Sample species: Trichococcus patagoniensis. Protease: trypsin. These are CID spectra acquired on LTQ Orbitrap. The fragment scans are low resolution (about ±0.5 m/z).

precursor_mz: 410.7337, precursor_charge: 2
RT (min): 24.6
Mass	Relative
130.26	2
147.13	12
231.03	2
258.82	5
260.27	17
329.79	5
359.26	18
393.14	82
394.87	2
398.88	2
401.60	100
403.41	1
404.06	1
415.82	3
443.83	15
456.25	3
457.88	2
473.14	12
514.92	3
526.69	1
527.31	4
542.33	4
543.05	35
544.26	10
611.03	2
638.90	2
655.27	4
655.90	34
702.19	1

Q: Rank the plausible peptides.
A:
* EFANVLK, probability 0.99

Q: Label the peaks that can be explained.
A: 147.13 (y1) | 260.27 (y2) | 359.26 (y3) | 473.14 (y4) | 456.25 (y4-NH3) | 527.31 (y5-NH3) | 401.60 (p-H2O++)

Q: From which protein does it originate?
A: Large ribosomal subunit protein uL4 (rplD, A0A2T5IP90), residues 138 to 144.